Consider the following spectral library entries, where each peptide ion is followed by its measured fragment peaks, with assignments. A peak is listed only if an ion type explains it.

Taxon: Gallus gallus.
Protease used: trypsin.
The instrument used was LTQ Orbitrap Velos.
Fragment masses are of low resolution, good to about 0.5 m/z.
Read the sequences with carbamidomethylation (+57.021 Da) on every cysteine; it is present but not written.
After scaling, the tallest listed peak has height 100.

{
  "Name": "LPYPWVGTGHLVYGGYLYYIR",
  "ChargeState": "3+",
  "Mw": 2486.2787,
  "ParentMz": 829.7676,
  "MZ": [374.24,597.45,611.68,614.64,705.72,727.60,792.38,866.75,890.67,891.70,947.71,948.74,1004.74,1005.72,1009.51,1057.62,1108.79,1130.31,1139.24,1167.87,1168.83,1188.04,1266.88,1267.95,1380.05],
  "I": [24,19,93,18,18,19,33,21,19,11,36,16,75,45,60,35,13,17,30,100,56,16,41,25,13],
  "ann": ["b3","y4-NH3","b11^2+","y4","y18^3+","y5","y20^3+","y15^2+","y6","y6 13C","y7","y7 13C","y8","y8 13C","y17^2+","y18^2+","b10","y19-H2O^2+","y19^2+","y9","y9 13C","y20^2+","y10","y10 13C","y11"]
}
Certainty: firm, 99%

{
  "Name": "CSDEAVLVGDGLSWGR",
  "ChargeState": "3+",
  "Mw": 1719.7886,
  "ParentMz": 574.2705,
  "MZ": [418.33,419.37,424.23,437.82,465.01,466.29,473.84,505.34,506.34,530.57,609.03,618.37,643.40,652.64,662.40,663.36,675.51,676.65,736.62,745.74,757.47,773.88,775.49,776.50,790.50,847.54,848.52,874.56,1103.62,1104.80],
  "I": [50,7,14,77,12,22,40,100,21,25,81,17,8,56,66,14,19,9,27,12,7,14,88,21,19,51,22,35,20,7],
  "ann": ["y3","y3 13C","y8^2+","b8^2+","y9-H2O^2+","b9^2+","y9^2+","y4","y4 13C","y10^2+","b12^2+","y5","b13-H2O^2+","b13^2+","b6","b6 13C","y6","y6 13C","b14-H2O^2+","b14^2+","b7-H2O","b15^2+","b7","b7 13C","y7","y8","y8 13C","b8","b11","b11 13C"]
}
Certainty: firm, 99%

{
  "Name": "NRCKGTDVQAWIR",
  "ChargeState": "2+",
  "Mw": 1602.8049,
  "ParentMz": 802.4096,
  "MZ": [254.17,474.57,545.52,673.40,772.56,773.57,815.52,832.48,988.69,1045.74,1173.87,1334.03,1429.98],
  "I": [6,6,11,8,100,34,7,44,8,15,13,9,5],
  "ann": ["b2-NH3","y3","y4","y5","y6","y6 13C","b7-NH3","b7","y8","y9","y10","y11","b12"]
}
Certainty: firm, 99%